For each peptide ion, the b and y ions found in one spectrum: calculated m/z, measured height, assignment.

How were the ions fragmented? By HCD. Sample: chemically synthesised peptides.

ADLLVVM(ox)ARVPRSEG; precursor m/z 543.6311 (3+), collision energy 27
1. (187.071,0.080) [b2]
2. (300.155,0.210) [b3]
3. (413.239,0.050) [b4]
4. (509.759,0.030) [y9^2]
5. (512.308,0.020) [b5]
6. (559.293,0.380) [y10^2]
7. (608.827,1.000) [y11^2]
8. (665.369,0.650) [y12^2]
9. (721.911,0.230) [y13^2]
10. (779.424,0.070) [y14^2]

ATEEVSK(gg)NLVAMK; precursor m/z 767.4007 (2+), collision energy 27
1. (147.113,0.270) [y1]
2. (173.092,0.140) [b2]
3. (278.153,0.290) [y2]
4. (302.135,0.090) [b3]
5. (349.190,0.650) [y3]
6. (431.177,0.330) [b4]
7. (448.259,0.150) [y4]
8. (530.246,0.120) [b5]
9. (552.316,0.140) [y9^2]
10. (675.386,0.190) [y6]
11. (681.358,0.260) [y11^2]
12. (731.882,0.200) [y12^2]
13. (917.524,0.280) [y7]
14. (1004.556,1.000) [y8]
15. (1086.543,0.110) [b9]
16. (1103.624,0.490) [y9]
17. (1185.611,0.150) [b10]
18. (1232.667,0.210) [y10]
19. (1361.709,0.190) [y11]

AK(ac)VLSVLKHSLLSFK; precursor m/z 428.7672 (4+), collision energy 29
1. (147.113,0.310) [y1]
2. (171.113,0.030) [b3^2]
3. (242.150,1.000) [b2]
4. (294.181,0.280) [y2]
5. (340.218,0.070) [b9^3]
6. (341.218,0.600) [b3]
7. (358.222,0.020) [y9^3]
8. (369.229,0.050) [b10^3]
9. (381.213,0.520) [y3]
10. (391.245,0.050) [y10^3]
11. (416.240,0.340) [y7^2]
12. (420.255,0.080) [y11^3]
13. (454.302,0.130) [b4]
14. (457.950,0.040) [y12^3]
15. (480.287,0.210) [y8^2]
16. (490.973,0.020) [y13^3]
17. (494.297,0.600) [y4]
18. (509.824,0.070) [b9^2]
19. (536.829,0.440) [y9^2]
20. (541.334,0.130) [b5]
21. (547.675,0.110) [y14^3]
22. (553.340,0.170) [b10^2]
23. (586.364,0.230) [y10^2]
24. (607.381,0.110) [y5]
25. (629.880,0.870) [y11^2]
26. (686.422,0.500) [y12^2]
27. (694.413,0.280) [y6]
28. (735.956,0.060) [y13^2]
29. (831.472,0.510) [y7]
30. (959.567,0.120) [y8]
31. (1072.651,0.060) [y9]

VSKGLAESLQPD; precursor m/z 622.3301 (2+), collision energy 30
1. (134.045,0.030) [y1]
2. (231.098,1.000) [y2]
3. (359.156,0.020) [y3]
4. (386.714,0.010) [b8^2]
5. (485.308,0.020) [b5]
6. (507.285,0.010) [b10^2]
7. (556.345,0.030) [b6]
8. (685.388,0.050) [b7]
9. (772.420,0.050) [b8]
10. (885.504,0.060) [b9]
11. (1013.563,0.270) [b10]

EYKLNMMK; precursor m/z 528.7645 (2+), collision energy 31
1. (147.113,0.880) [y1]
2. (278.153,0.373) [y2]
3. (293.113,0.030) [b2]
4. (382.712,0.328) [y6^2]
5. (409.194,0.194) [y3]
6. (421.208,0.015) [b3]
7. (464.243,0.313) [y7^2]
8. (523.237,0.612) [y4]
9. (636.321,1.000) [y5]
10. (648.335,0.060) [b5]
11. (764.416,0.687) [y6]
12. (779.376,0.090) [b6]
13. (927.479,0.060) [y7]

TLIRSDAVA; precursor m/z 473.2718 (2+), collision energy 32
1. (189.123,0.050) [y2]
2. (215.139,0.070) [b2]
3. (343.695,0.030) [b6^2]
4. (379.214,0.020) [b7^2]
5. (484.324,0.020) [b4]
6. (618.321,0.030) [y6]
7. (686.383,0.510) [b6]
8. (731.405,0.170) [y7]
9. (757.420,1.000) [b7]
10. (856.489,0.120) [b8]

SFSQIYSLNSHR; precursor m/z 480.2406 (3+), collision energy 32
1. (175.119,0.200) [y1]
2. (200.109,0.010) [y3^2]
3. (235.108,0.360) [b2]
4. (257.130,0.030) [y4^2]
5. (312.178,0.090) [y2]
6. (313.672,0.040) [y5^2]
7. (322.140,0.040) [b3]
8. (357.188,0.110) [y6^2]
9. (399.210,0.220) [y3]
10. (438.720,0.180) [y7^2]
11. (450.198,0.030) [b4]
12. (495.262,0.120) [y8^2]
13. (513.253,0.540) [y4]
14. (559.291,0.020) [y9^2]
15. (563.282,0.030) [b5]
16. (602.807,0.110) [y10^2]
17. (626.337,0.290) [y5]
18. (713.369,0.870) [y6]
19. (876.432,1.000) [y7]
20. (989.516,0.430) [y8]

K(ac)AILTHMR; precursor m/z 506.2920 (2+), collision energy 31
1. (175.119,0.110) [y1]
2. (242.150,0.640) [b2]
3. (306.159,0.090) [y2]
4. (355.234,0.440) [b3]
5. (385.721,0.070) [y6^2]
6. (421.239,0.030) [y7^2]
7. (443.218,0.170) [y3]
8. (544.266,0.520) [y4]
9. (657.350,0.820) [y5]
10. (770.434,1.000) [y6]
11. (841.471,0.490) [y7]

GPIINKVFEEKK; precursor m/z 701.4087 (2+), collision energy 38
1. (147.113,0.240) [y1]
2. (155.081,1.000) [b2]
3. (268.166,0.460) [b3]
4. (275.208,0.200) [y2]
5. (381.250,0.050) [b4]
6. (404.250,0.100) [y3]
7. (495.293,0.040) [b5]
8. (511.287,0.030) [y8^2]
9. (533.293,0.090) [y4]
10. (680.361,0.210) [y5]
11. (722.456,0.040) [b7]
12. (779.430,0.150) [y6]
13. (907.525,0.120) [y7]
14. (1021.568,0.230) [y8]
15. (1127.609,0.020) [b10]
16. (1134.652,0.180) [y9]
17. (1247.736,0.040) [y10]

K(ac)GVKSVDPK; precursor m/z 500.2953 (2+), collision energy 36
1. (147.113,0.230) [y1]
2. (228.134,0.150) [b2]
3. (244.166,1.000) [y2]
4. (327.203,0.320) [b3]
5. (455.298,0.040) [b4]
6. (542.330,0.070) [b5]
7. (545.293,0.010) [y5]
8. (641.398,0.040) [b6]
9. (673.388,0.020) [y6]
10. (756.425,0.370) [b7]
11. (772.456,0.010) [y7]
12. (829.478,0.010) [y8]

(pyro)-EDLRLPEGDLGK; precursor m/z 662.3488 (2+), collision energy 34
1. (147.113,0.300) [y1]
2. (204.134,0.770) [y2]
3. (317.218,0.510) [y3]
4. (340.150,0.010) [b3]
5. (353.698,0.010) [b6^2]
6. (418.219,0.010) [b7^2]
7. (432.245,0.030) [y4]
8. (489.267,0.100) [y5]
9. (492.777,0.010) [y9^2]
10. (496.251,0.170) [b4]
11. (549.319,0.390) [y10^2]
12. (609.336,0.190) [b5]
13. (618.309,0.020) [y6]
14. (706.388,0.010) [b6]
15. (715.362,0.130) [y7]
16. (828.446,0.030) [y8]
17. (835.431,0.110) [b7]
18. (892.452,0.050) [b8]
19. (1007.479,1.000) [b9]
20. (1120.563,0.140) [b10]
21. (1177.585,0.150) [b11]

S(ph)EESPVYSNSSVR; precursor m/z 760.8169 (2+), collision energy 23
1. (175.119,0.030) [y1]
2. (274.187,0.010) [y2]
3. (297.048,0.060) [b2]
4. (361.219,0.040) [y3]
5. (426.091,0.160) [b3]
6. (448.251,0.050) [y4]
7. (504.759,0.260) [y9^2]
8. (513.123,0.240) [b4]
9. (548.275,0.300) [y10^2]
10. (562.294,0.070) [y5]
11. (612.796,0.060) [y11^2]
12. (649.326,0.340) [y6]
13. (709.244,0.080) [b6]
14. (812.390,0.380) [y7]
15. (872.307,0.050) [b7]
16. (911.458,0.040) [y8]
17. (1008.511,1.000) [y9]
18. (1095.543,0.450) [y10]
19. (1224.585,0.050) [y11]

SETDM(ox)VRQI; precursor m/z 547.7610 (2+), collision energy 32
1. (132.102,0.050) [y1]
2. (217.082,0.940) [b2]
3. (260.160,0.030) [y2]
4. (318.130,0.070) [b3]
5. (331.686,0.040) [y5^2]
6. (389.200,0.030) [y6^2]
7. (416.262,0.420) [y3]
8. (433.157,0.040) [b4]
9. (439.724,0.090) [y7^2]
10. (482.214,0.030) [b8^2]
11. (515.330,0.340) [y4]
12. (580.192,0.030) [b5]
13. (662.365,0.380) [y5]
14. (777.392,0.450) [y6]
15. (835.361,0.100) [b7]
16. (878.440,1.000) [y7]
17. (963.420,0.030) [b8]
18. (1007.483,0.020) [y8]